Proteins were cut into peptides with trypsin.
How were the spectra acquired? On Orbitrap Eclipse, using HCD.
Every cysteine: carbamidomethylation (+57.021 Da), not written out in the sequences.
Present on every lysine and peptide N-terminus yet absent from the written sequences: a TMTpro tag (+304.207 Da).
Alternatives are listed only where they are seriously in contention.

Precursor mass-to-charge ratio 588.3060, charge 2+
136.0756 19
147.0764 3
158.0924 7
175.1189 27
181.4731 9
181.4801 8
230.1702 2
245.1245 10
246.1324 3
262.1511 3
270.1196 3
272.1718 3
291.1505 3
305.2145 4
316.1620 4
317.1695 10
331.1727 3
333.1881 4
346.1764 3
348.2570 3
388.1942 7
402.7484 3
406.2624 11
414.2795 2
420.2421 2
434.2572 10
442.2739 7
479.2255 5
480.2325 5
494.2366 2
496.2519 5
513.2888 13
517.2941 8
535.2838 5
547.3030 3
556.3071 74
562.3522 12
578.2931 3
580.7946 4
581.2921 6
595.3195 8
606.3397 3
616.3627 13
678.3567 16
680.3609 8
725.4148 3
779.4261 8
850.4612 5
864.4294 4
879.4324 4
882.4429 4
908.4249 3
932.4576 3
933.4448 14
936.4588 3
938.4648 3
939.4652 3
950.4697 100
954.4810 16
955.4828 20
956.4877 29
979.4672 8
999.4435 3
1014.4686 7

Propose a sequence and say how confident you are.
1) EM(ox)VYASR [near certain, 99%]

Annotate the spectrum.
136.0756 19 Imm-Y
147.0764 3 ?
158.0924 7 y1-NH3
175.1189 27 y1
181.4731 9 ?
181.4801 8 ?
230.1702 2 ?
245.1245 10 y2-NH3
246.1324 3 ?
262.1511 3 y2
270.1196 3 ?
272.1718 3 ?
291.1505 3 ?
305.2145 4 whole tag
316.1620 4 y3-NH3
317.1695 10 ?
331.1727 3 ?
333.1881 4 y3
346.1764 3 ?
348.2570 3 ?
388.1942 7 ?
402.7484 3 ?
406.2624 11 a1
414.2795 2 ?
420.2421 2 ?
434.2572 10 b1
442.2739 7 ?
479.2255 5 y4-NH3
480.2325 5 ?
494.2366 2 ?
496.2519 5 y4
513.2888 13 ?
517.2941 8 b2-CH4SO
535.2838 5 ?
547.3030 3 ?
556.3071 74 precursor-CH4SO 2+
562.3522 12 ?
578.2931 3 y5-NH3
580.7946 4 ?
581.2921 6 b2
595.3195 8 y5
606.3397 3 ?
616.3627 13 b3-CH4SO
678.3567 16 y6-CH4SO
680.3609 8 b3
725.4148 3 ?
779.4261 8 b4-CH4SO
850.4612 5 b5-CH4SO
864.4294 4 ?
879.4324 4 ?
882.4429 4 ?
908.4249 3 ?
932.4576 3 ?
933.4448 14 ?
936.4588 3 ?
938.4648 3 ?
939.4652 3 ?
950.4697 100 ?
954.4810 16 ?
955.4828 20 ?
956.4877 29 ?
979.4672 8 ?
999.4435 3 ?
1014.4686 7 ?

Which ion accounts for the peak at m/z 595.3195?
Assignment for m/z 595.3195: y5, i.e. the last 5 residues (VYASR), charge 1+.

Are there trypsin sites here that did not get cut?
Missed sites: 0.